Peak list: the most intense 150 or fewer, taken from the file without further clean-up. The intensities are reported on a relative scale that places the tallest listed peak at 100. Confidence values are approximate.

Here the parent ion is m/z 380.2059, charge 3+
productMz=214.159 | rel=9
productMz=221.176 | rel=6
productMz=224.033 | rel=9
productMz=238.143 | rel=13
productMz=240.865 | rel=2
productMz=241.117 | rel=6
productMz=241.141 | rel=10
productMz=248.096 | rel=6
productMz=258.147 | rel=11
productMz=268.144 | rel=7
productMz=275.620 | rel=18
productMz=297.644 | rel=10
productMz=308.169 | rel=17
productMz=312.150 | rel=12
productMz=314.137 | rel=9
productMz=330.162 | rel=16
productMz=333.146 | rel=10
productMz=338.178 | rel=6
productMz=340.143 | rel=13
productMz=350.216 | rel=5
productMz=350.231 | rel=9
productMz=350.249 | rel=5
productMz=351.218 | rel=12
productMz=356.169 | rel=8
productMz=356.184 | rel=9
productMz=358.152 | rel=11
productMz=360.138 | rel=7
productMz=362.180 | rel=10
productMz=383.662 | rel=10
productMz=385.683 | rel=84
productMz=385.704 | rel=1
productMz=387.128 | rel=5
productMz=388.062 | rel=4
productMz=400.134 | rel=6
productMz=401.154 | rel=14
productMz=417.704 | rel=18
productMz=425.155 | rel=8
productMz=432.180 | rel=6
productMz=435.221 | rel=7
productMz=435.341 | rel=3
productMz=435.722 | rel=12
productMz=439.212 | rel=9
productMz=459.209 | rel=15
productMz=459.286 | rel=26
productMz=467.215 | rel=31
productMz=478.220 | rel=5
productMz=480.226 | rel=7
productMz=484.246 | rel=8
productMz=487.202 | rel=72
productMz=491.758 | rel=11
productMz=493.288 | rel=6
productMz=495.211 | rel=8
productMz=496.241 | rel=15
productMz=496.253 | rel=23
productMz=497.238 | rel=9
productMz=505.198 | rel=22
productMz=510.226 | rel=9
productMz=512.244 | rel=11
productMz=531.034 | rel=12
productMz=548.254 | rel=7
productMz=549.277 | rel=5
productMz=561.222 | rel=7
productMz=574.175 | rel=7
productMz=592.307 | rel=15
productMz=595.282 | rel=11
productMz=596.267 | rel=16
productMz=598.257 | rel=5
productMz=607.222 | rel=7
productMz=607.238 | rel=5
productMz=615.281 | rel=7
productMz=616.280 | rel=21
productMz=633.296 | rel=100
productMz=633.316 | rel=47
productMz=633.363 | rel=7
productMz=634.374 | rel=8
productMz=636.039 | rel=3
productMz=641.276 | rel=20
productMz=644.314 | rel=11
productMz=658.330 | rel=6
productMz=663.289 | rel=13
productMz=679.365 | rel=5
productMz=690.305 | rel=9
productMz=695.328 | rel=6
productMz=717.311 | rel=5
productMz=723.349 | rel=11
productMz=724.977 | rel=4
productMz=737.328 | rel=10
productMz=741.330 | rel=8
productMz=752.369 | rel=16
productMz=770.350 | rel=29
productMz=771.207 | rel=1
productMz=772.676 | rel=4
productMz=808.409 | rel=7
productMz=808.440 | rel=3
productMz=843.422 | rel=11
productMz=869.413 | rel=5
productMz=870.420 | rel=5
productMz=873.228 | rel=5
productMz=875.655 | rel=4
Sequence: GVIVHHGYEK
Certainty: near certain, 98%
Precursor mass error: +2.4 ppm | Measured neutral mass: 1137.596 Da | Order not fixed by the main ion series: G1-V2, Y8-K10
Assignments:
m/z 258.147: y2-H2O+
m/z 350.216: internal-IVH
m/z 358.152: internal-HGY
m/z 385.683: y6++
m/z 435.221: y7++
m/z 439.212: y3+
m/z 478.220: y4-H2O+
m/z 491.758: y8++
m/z 495.211: internal-HHGY
m/z 496.241: y4+
m/z 615.281: y5-H2O+
m/z 616.280: y5-NH3+
m/z 633.296: y5+
m/z 770.350: y6+
m/z 869.413: y7+

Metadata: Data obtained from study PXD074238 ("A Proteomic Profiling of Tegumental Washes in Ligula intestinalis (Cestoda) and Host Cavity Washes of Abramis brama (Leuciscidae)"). The study characterises the host–parasite interface between Ligula intestinalis plerocercoids and their fish host, the common bream. Proteomes of tegumental washes from the parasite surface and of body cavity washes from infected and uninfected bream were compared, with each sample run in duplicate. Sample conditions: extract: PBS wash with protease inhibitors. Cleaved with trypsin. MS/MS acquired on timsTOF Pro.